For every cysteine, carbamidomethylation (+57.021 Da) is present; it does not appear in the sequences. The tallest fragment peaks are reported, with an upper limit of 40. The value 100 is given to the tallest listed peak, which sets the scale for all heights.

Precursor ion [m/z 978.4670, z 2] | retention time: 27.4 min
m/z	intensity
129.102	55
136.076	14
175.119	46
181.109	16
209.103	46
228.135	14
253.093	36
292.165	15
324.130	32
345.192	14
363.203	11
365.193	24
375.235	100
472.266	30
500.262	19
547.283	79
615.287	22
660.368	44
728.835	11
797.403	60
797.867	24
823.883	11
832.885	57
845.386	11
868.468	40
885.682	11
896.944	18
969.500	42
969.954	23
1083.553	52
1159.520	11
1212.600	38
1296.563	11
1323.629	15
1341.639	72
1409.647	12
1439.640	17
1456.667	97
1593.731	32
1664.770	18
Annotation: {"375.235": "y3", "1456.667": "y13", "547.283": "y5", "1341.639": "y12", "832.885": "y15^2+", "1083.553": "y10", "209.103": "int AH", "175.119": "y1", "660.368": "y6", "868.468": "y8", "1212.600": "y11", "253.093": "int HD", "1593.731": "y14", "324.130": "int AHD", "472.266": "a4", "969.954": "precursor-NH3^2+", "615.287": "b5", "500.262": "b4", "1664.770": "y15", "1439.640": "y13-NH3", "181.109": "int AH-CO", "292.165": "b2", "1323.629": "y12-H2O", "136.076": "Y immonium", "345.192": "b3-H2O", "1409.647": "b12", "1296.563": "b11", "728.835": "y13^2+", "363.203": "b3", "823.883": "y15-H2O^2+"}
Rank 1: YKAHDEENTAHIGDTVR (secure, 99%)
Formula: C82H126N26O30
Monoisotopic mass: 1954.9133 Da
Mass error: +3.1 ppm
Explained intensity: 79%
Bonds covered: 11 of 16
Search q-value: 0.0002
Protein: Small ribosomal subunit protein uS17 (rpsQ, Q73PM3)
Protein's organism: Treponema denticola
Precursor neutral mass: 1954.919 Da

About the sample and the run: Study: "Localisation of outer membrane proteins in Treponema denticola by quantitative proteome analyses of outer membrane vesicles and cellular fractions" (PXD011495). Species: Treponema denticola ATCC 35405. Sample details: strain: ATCC 35405. Proteins were subjected to digestion with trypsin. Which instrument? Q Exactive.